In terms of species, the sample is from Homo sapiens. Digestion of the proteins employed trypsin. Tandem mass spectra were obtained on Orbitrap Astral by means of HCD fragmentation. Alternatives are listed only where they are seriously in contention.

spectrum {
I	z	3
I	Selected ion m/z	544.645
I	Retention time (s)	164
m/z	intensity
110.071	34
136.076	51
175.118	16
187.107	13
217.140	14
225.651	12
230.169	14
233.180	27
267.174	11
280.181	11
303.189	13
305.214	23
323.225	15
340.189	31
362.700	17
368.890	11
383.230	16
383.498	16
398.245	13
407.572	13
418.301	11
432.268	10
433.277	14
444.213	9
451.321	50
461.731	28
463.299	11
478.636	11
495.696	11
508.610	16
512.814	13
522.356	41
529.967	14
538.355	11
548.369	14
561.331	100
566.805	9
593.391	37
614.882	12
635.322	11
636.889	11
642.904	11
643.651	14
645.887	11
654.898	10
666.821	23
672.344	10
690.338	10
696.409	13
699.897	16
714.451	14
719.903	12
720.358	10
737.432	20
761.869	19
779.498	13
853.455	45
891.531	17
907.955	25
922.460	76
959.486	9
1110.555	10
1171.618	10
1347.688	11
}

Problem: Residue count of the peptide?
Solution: Length: 9 residues.

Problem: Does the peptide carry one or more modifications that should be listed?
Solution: Yes. Mods: a TMTpro tag on the N-terminus and a TMTpro tag on K9.

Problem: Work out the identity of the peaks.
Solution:
ion	m/z
Imm-Y	136.076
whole tag	305.214
b1	433.277
y1	451.321
y2	522.356
b2	561.331
y3	593.391
a3	696.409
y5	779.498
b5-H2O	922.460
b7	1110.555

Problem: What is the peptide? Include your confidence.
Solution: {"[TMTpro]-QQYESVAAK[TMTpro]": "secure"}

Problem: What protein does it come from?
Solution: Vimentin (VIM, P08670), residues 274 to 282.

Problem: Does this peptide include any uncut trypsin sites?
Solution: It has none.

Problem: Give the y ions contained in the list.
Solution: y1, y2, y3 and y5.

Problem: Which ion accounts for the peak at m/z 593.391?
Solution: That peak, m/z 593.391, is y3: the last 3 residues (AAK), charge 1+.